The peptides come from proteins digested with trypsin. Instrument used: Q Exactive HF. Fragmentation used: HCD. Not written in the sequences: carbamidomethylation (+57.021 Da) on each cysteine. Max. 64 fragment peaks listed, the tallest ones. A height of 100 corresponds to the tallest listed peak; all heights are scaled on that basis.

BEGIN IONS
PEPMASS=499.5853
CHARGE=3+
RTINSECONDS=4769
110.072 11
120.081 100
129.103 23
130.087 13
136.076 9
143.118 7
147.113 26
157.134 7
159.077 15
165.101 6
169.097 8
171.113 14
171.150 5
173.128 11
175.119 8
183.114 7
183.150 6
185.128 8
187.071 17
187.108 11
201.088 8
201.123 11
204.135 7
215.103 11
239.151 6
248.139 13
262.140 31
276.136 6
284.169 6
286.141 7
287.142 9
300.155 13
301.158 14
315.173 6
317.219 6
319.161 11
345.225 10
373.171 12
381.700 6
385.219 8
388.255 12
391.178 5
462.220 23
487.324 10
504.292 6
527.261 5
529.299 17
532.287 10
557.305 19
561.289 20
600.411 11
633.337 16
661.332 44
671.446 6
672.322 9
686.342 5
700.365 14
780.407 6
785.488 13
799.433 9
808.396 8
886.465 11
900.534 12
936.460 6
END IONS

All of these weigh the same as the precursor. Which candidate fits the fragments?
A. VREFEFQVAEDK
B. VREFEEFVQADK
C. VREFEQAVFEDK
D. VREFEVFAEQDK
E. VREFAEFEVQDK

Candidate A: VREFEFQVAEDK.

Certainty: 0.99
Fragment matches:
120.081	b2-NH3 2+
129.103	y1-H2O
130.087	y1-NH3
147.113	y1
239.151	b2-NH3
262.140	y2
300.155	int. VAE
373.171	y3-H2O
385.219	b3
391.178	y3
462.220	y4
504.292	a4
532.287	b4
561.289	y5
633.337	a5
661.332	b5
672.322	y6-NH3
780.407	a6
808.396	b6
936.460	b7